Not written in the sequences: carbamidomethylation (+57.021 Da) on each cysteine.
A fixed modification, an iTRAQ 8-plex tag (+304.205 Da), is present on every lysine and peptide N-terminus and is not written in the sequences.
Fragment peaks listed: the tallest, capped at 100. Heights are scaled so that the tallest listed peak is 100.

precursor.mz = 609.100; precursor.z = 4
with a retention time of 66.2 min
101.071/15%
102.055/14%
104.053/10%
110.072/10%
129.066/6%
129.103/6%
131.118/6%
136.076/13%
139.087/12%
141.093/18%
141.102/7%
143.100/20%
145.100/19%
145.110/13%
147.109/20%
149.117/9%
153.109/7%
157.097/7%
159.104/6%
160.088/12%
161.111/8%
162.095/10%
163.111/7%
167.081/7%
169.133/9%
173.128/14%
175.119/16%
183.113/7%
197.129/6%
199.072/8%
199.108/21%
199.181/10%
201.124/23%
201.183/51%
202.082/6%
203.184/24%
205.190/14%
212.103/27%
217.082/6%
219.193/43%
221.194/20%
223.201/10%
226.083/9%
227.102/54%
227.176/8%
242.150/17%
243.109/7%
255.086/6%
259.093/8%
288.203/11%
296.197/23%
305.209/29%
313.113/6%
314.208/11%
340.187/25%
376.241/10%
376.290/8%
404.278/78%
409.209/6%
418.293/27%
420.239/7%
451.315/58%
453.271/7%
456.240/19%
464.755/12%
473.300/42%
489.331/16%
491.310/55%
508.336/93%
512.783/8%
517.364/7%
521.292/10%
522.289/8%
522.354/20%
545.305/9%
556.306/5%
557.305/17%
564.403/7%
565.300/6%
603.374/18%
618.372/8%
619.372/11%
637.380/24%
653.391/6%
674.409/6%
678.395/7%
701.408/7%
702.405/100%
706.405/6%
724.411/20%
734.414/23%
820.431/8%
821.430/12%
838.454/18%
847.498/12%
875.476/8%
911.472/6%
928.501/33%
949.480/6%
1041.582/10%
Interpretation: VSPNPELLSLLQNSEGK 99%
Mods: only the fixed ones | Matched intensity: 42% | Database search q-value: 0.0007 | Protein: Synaptopodin-2 (SYNPO2, Q9UMS6) | Protein positions: 704-720 | Order not shown by the fragments: P3-N4, P5-E6, L8-Q12
Ions assigned:
451.32 y1
508.34 y2
637.38 y3
724.41 y4
838.45 y5
404.28 b1
491.31 b2
702.41 b4
928.50 b6
1041.58 b7
619.37 y3-H2O
706.41 y4-H2O
821.43 y5-NH3
949.48 y6-NH3
473.30 b2-H2O
911.47 b6-NH3
674.41 a4
296.20 internal LLS-H2O
314.21 internal LLS
340.19 internal PEL
453.27 internal PELL
101.07 imm(Q)
102.06 imm(E)
305.21 cleaved tag

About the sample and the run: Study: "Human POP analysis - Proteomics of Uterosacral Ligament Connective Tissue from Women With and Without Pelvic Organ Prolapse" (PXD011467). Organism of origin: Homo sapiens. Recorded for this sample: material: uterosacral ligament connective tissue. Peptides were generated by digestion with trypsin. These spectra were measured on Q Exactive.